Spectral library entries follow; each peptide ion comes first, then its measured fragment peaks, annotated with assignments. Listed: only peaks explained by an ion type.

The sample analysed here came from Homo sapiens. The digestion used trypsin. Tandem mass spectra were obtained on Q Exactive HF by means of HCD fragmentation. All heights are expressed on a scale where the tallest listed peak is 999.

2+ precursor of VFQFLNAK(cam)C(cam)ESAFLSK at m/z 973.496
* 147.113 ... 163 <y1+>
* 216.134 ... 147 <y2-H2O+>
* 219.149 ... 504 <a2+>
* 233.165 ... 93 <internal FL-CO>
* 234.145 ... 692 <y2+>
* 247.144 ... 378 <b2+>
* 248.141 ... 175 <internal FQ-CO>
* 261.160 ... 112 <internal FL>
* 276.134 ... 621 <internal FQ>
* 347.231 ... 354 <y3+>
* 375.202 ... 999 <b3+>
* 389.218 ... 139 <internal QFL>
* 423.204 ... 196 <internal FQF>
* 494.293 ... 294 <y4+>
* 522.272 ... 331 <b4+>
* 536.285 ... 116 <internal FQFL>
* 565.333 ... 112 <y5+>
* 607.357 ... 101 <a5+>
* 635.353 ... 103 <b5+>
* 652.371 ... 250 <y6+>
* 712.864 ... 58 <y12++>
* 718.336 ... 111 <b12-NH3++>
* 781.406 ... 151 <y7+>
* 786.404 ... 211 <y13++>
* 820.430 ... 134 <b7+>
* 841.914 ... 219 <y14-NH3++>
* 850.421 ... 57 <y14++>
* 941.443 ... 460 <y8+>
* 964.989 ... 57 <prec-NH3++>
* 1126.551 ... 387 <y9+>
* 1197.587 ... 365 <y10+>
* 1294.608 ... 144 <b10+>
* 1311.637 ... 604 <y11+>
* 1424.723 ... 380 <y12+>
* 1554.776 ... 99 <y13-NH3+>
* 1571.791 ... 235 <y13+>
* 1572.794 ... 315 <y13+ iso1>
Probability correct: 90%